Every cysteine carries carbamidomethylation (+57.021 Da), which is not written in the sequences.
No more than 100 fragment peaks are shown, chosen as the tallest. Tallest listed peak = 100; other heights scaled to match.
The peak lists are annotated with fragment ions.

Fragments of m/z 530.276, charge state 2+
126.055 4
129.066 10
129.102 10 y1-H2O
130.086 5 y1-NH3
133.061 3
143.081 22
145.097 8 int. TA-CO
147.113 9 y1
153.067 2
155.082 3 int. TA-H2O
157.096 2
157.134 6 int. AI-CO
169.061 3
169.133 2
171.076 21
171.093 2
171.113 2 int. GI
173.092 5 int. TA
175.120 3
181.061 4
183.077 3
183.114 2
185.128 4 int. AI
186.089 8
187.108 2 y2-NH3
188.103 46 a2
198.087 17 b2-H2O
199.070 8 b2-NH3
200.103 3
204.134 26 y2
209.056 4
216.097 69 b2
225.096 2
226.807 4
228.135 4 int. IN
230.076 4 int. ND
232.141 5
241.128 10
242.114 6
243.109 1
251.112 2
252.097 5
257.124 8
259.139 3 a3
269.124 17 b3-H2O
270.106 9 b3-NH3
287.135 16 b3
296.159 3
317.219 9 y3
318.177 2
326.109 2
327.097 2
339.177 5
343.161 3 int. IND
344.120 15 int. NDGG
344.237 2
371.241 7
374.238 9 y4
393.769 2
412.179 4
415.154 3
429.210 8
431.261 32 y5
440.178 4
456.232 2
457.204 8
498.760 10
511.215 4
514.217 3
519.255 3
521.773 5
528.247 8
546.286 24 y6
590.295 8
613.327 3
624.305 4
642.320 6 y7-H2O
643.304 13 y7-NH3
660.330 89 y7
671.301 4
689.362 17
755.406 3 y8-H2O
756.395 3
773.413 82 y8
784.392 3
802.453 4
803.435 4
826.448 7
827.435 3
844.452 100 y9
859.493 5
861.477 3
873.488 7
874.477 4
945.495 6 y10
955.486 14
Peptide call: NTAINDGGIGK (almost certain, 99%)
Calculated monoisotopic mass: 1058.5356 Da
Intensity explained: 67%
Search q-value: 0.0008
Observed mass: 1058.537 Da
Stretches of unproven order: none

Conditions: Peptides were generated by digestion with trypsin. Recorded on Orbitrap Exploris 240.